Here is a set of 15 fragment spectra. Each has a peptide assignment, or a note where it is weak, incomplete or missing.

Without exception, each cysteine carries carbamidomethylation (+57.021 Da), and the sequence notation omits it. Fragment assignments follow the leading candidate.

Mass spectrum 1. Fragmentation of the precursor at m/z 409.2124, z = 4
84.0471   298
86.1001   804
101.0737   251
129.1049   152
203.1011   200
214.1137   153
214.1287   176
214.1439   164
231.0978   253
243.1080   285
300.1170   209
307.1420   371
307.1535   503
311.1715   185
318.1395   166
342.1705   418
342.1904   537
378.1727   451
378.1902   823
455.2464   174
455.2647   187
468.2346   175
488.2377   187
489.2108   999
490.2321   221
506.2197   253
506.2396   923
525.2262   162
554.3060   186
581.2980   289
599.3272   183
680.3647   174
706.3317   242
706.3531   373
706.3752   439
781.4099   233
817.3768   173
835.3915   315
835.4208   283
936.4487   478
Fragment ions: 307.1420 y2, 506.2396 y4, 706.3531 y6, 835.3915 y7, 936.4487 y8, 342.1705 b3, 455.2647 b4, 489.2108 y4-NH3, 817.3768 y7-H2O, 581.2980 b6-H2O, 680.3647 b7-H2O, 781.4099 b8-H2O
Best candidate: VNQIGSVTESLQACK (95%)
Measured neutral mass: 1632.820 Da

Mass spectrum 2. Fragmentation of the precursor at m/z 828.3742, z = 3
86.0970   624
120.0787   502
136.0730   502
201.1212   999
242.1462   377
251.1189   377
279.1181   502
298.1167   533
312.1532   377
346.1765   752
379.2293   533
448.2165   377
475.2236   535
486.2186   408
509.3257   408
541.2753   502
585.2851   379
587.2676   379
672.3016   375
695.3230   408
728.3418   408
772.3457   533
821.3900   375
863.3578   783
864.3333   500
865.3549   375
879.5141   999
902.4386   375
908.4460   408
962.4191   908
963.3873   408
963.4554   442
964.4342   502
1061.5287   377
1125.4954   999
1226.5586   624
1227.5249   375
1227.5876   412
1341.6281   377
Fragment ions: 346.1765 y3, 475.2236 y4, 863.3578 y7, 962.4191 y8, 1125.4954 y9, 1226.5586 y10, 86.0970 L/I immonium, 120.0787 F immonium, 136.0730 Y immonium
Best candidate: EPEAFDWSPVVTYVCDLEGNR (90%)
Measured neutral mass: 2482.101 Da

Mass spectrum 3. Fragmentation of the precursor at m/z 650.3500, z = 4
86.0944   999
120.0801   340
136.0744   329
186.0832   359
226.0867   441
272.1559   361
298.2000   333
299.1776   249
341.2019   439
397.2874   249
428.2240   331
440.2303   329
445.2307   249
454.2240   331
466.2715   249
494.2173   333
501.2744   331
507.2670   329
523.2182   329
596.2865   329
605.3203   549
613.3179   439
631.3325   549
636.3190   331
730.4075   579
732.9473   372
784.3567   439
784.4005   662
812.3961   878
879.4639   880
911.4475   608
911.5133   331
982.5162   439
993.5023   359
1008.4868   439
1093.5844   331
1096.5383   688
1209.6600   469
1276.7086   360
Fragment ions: 879.4639 y7, 440.2303 y7 2+, 993.5023 y8, 1276.7086 y11, 812.3961 b6, 911.4475 b7, 982.5162 b8, 1096.5383 b9, 605.3203 b10 2+, 784.4005 a6, 523.2182 int. PYFD, 86.0944 L/I immonium, 120.0801 F immonium, 136.0744 Y immonium
Best candidate: DRIYTYVANILIAVNPYFDIPK (90%)
Measured neutral mass: 2597.371 Da

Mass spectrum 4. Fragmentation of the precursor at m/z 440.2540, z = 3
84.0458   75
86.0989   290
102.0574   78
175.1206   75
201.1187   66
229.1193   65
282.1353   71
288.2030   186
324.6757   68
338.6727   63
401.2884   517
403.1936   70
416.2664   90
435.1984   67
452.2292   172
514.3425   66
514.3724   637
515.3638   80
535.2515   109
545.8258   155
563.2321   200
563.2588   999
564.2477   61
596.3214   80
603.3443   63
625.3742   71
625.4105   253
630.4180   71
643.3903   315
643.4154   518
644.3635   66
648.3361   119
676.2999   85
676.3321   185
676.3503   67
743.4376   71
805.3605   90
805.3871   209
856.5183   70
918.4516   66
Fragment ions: 175.1206 y1, 288.2030 y2, 401.2884 y3, 514.3724 y4, 643.4154 y5, 435.1984 b3, 563.2588 b4, 282.1353 b4 2+, 676.3503 b5, 338.6727 b5 2+, 805.3871 b6, 403.1936 b6 2+, 918.4516 b7, 625.4105 y5-H2O, 84.0458 E-H2O immonium, 86.0989 L/I immonium
Best candidate: DRYQIELLLR (99%)
Measured neutral mass: 1317.740 Da

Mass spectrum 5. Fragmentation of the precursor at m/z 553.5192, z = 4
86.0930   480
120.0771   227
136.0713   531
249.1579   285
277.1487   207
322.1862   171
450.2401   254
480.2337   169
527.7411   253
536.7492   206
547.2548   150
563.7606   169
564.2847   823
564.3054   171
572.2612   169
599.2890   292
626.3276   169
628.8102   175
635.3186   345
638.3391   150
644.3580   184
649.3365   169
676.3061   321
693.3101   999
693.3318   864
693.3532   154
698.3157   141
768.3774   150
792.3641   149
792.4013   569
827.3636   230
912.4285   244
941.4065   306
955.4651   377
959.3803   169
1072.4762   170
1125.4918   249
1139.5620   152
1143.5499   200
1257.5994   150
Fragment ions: 322.1862 y2, 450.2401 y3, 564.2847 y4, 693.3318 y5, 792.4013 y6, 955.4651 y7, 1139.5620 y9, 1072.4762 b10, 536.7492 b10 2+, 1143.5499 b11, 572.2612 b11 2+, 628.8102 b12 2+, 547.2548 y4-NH3, 676.3061 y5-NH3, 698.3157 b7-H2O, 827.3636 b8-H2O, 941.4065 b9-H2O, 527.7411 b10-H2O 2+, 563.7606 b11-NH3 2+
Best candidate: EAGSQKDENLALYVENQFR (90%)
Measured neutral mass: 2210.048 Da

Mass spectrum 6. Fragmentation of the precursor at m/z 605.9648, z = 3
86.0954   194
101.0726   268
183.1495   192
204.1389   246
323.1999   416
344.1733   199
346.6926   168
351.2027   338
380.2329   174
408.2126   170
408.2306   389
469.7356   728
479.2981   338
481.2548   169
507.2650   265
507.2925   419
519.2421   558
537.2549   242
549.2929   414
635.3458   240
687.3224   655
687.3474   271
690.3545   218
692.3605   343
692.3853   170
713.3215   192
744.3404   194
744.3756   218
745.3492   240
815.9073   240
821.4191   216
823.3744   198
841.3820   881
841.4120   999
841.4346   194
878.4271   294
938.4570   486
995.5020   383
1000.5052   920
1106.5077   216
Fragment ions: 519.2421 y5, 687.3224 y7, 344.1733 y7 2+, 744.3404 y8, 841.4120 y9, 938.4570 y10, 469.7356 y10 2+, 821.4191 b9, 878.4271 b10, 1106.5077 y12-NH3, 351.2027 int. PGPV, 507.2925 int. PGPVGV, 101.0726 Q immonium
Best candidate: GEPGPVGVQGPPGPAGEEGK (90%)
Measured neutral mass: 1814.873 Da

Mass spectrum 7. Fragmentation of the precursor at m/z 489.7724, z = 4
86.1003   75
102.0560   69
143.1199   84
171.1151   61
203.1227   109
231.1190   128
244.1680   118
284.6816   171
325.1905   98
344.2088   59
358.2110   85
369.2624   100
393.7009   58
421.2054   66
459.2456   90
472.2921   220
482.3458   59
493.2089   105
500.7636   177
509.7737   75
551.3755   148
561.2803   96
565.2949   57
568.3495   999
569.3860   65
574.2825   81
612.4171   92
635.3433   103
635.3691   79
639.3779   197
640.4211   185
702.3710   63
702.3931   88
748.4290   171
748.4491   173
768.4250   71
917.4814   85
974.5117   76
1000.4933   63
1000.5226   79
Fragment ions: 244.1680 y2, 358.2110 y3, 568.3495 y5, 284.6816 y5 2+, 639.3779 y6, 768.4250 y7, 171.1151 b2, 974.5117 b9, 143.1199 a2, 325.1905 int. PLN, 493.2089 int. PEEH, 102.0560 E immonium
Best candidate: VAPEEHPTLLTEAPLNPK (90%)
Measured neutral mass: 1955.060 Da

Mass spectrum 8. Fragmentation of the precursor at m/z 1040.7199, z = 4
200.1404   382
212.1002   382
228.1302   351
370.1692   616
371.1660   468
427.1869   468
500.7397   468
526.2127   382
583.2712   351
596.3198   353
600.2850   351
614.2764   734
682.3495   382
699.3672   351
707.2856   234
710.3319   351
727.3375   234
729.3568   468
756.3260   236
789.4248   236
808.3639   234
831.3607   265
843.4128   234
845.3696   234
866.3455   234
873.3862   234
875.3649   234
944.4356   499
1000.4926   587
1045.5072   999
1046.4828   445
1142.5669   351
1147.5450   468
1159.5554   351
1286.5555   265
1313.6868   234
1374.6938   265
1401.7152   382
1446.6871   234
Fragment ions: 729.3568 y5, 843.4128 y6, 944.4356 y7, 1045.5072 y8, 228.1302 b2, 614.2764 b5, 710.3319 b6-NH3, 200.1404 a2
Best candidate: NLEQEISFDFGPNGEFAYLYSQCYELTTNEYVYR (60%)
Measured neutral mass: 4158.850 Da

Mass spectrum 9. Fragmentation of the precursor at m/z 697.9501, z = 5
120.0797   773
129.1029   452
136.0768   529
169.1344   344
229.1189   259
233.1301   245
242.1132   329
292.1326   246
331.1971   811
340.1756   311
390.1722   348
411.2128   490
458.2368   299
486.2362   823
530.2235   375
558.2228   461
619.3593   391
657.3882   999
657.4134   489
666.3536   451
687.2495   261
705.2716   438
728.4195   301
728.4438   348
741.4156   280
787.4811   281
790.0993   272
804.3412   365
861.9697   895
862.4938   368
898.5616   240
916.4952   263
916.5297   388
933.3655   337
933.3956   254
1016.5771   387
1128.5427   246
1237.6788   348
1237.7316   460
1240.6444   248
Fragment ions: 331.1971 y3, 657.3882 y6, 728.4195 y7, 1237.7316 y12, 619.3593 y12 2+, 741.4156 y14 2+, 861.9697 y17 2+, 705.2716 b6, 804.3412 b7, 933.3956 b8, 129.1029 y1-H2O, 558.2228 b5-H2O, 687.2495 b6-H2O, 229.1189 int. EV, 242.1132 int. PGS, 486.2362 int. PGSPF, 120.0797 F immonium, 136.0768 Y immonium
Best candidate: EEGPYEVEVTYDGVPVPGSPFPLEAVAPTKPSK (90%)
Measured neutral mass: 3484.714 Da

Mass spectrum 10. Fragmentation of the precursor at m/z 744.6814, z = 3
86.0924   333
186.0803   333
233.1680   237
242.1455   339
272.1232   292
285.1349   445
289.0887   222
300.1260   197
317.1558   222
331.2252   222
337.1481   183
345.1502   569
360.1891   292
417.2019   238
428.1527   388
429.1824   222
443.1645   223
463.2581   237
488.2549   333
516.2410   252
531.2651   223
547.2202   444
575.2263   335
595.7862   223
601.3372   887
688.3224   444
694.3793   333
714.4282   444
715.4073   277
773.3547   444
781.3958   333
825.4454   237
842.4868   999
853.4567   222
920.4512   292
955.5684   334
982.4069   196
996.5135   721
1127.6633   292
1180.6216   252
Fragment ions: 694.3793 y6, 781.3958 y7, 996.5135 y9, 1180.6216 y11, 428.1527 b4, 575.2263 b5, 688.3224 b6
Best candidate: (pyro)-QVGCFLFGCAISQSFTDIAK (90%)
Measured neutral mass: 2231.022 Da

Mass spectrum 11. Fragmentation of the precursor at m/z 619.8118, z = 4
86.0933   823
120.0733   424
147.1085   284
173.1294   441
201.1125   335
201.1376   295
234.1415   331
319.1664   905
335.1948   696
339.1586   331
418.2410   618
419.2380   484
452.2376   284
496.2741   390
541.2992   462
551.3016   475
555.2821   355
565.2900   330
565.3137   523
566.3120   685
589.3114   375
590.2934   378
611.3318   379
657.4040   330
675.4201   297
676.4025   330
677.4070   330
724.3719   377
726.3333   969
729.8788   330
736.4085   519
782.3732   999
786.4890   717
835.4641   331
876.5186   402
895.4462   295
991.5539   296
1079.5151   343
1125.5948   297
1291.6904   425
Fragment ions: 319.1664 y3, 418.2410 y4, 565.3137 y5, 782.3732 y7, 895.4462 y8, 1079.5151 y10, 201.1125 y4-NH3 2+, 551.3016 int. PWVPA
Best candidate: (ac)-APPWVPAM(ox)GFTLAPSLGCFVGSR (85%)
Measured neutral mass: 2475.218 Da

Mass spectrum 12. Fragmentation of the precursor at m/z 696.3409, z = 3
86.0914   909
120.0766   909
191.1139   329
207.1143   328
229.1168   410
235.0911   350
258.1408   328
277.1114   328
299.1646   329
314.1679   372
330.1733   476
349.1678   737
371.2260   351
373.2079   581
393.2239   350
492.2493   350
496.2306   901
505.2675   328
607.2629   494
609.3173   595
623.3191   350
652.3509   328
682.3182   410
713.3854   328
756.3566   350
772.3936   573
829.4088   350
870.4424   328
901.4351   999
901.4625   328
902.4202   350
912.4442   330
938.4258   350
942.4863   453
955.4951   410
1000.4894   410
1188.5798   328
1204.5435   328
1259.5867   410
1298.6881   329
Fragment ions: 349.1678 y3, 496.2306 y4, 609.3173 y5, 772.3936 y6, 901.4351 y7, 1000.4894 y8, 1298.6881 y11, 902.4202 b8, 492.2493 y8-NH3 2+
Best candidate: TTTLNEELGQVEYIFSDK (90%)
Measured neutral mass: 2086.001 Da

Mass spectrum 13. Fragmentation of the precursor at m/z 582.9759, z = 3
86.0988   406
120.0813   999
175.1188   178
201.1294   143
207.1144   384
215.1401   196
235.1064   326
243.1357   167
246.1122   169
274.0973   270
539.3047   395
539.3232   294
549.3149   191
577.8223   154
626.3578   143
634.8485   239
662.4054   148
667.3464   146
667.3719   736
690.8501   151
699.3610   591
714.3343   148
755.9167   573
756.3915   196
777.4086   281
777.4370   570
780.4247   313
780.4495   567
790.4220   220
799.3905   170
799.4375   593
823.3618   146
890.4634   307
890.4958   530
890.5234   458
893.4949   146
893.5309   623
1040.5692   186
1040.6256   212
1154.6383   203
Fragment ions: 215.1401 b2, 549.3149 b11 2+, 1154.6383 b12, 577.8223 b12 2+, 634.8485 b13 2+, 86.0988 L/I immonium
Best candidate: TLTLGDKASIPGNSTSGK (45%)
Measured neutral mass: 1745.906 Da

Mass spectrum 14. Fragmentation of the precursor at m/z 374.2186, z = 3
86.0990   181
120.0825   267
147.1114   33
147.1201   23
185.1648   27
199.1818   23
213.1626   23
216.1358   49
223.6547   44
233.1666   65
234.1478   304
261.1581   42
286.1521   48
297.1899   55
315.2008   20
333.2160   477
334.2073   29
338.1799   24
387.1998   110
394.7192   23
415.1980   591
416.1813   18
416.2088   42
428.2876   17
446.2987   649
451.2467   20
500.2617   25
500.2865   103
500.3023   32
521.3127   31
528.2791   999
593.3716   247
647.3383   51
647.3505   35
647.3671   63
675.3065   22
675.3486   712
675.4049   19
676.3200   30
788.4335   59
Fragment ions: 147.1114 y1, 234.1478 y2, 333.2160 y3, 446.2987 y4, 223.6547 y4 2+, 593.3716 y5, 297.1899 y5 2+, 286.1521 b2, 415.1980 b3, 528.2791 b4, 675.3486 b5, 338.1799 b5 2+, 788.4335 b6, 394.7192 b6 2+, 216.1358 y2-H2O, 315.2008 y3-H2O, 428.2876 y4-H2O, 387.1998 a3, 500.2865 a4, 647.3505 a5, 185.1648 int. IV-CO, 213.1626 int. IV, 86.0990 L/I immonium, 120.0825 F immonium
Best candidate: REELFIVSK (99%)
Measured neutral mass: 1119.634 Da

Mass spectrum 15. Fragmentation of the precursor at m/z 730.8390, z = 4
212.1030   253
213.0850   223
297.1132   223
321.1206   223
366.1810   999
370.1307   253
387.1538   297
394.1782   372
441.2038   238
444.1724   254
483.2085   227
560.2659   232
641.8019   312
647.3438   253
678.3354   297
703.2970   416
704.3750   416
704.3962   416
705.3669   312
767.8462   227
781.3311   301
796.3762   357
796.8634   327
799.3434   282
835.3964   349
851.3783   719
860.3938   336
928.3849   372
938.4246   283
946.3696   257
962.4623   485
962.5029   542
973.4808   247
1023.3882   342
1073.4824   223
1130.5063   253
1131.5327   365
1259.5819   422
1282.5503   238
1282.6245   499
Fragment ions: 647.3438 y5, 704.3750 y6, 835.3964 y7, 1259.5819 y11, 767.8462 y14 2+, 796.3762 y15 2+, 860.3938 y16 2+, 387.1538 b3, 851.3783 y16-H2O 2+, 370.1307 b3-NH3, 483.2085 b4-NH3, 799.3434 b7-H2O, 928.3849 b8-H2O
Best candidate: QEELESTEVGVQGGAFEGTHMGPFVER (90%)
Measured neutral mass: 2919.327 Da

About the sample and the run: Organism of origin: Homo sapiens. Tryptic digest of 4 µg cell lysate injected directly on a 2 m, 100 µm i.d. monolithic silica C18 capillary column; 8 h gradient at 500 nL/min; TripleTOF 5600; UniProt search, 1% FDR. The peptides result from digestion with trypsin. These spectra were measured on TripleTOF 5600.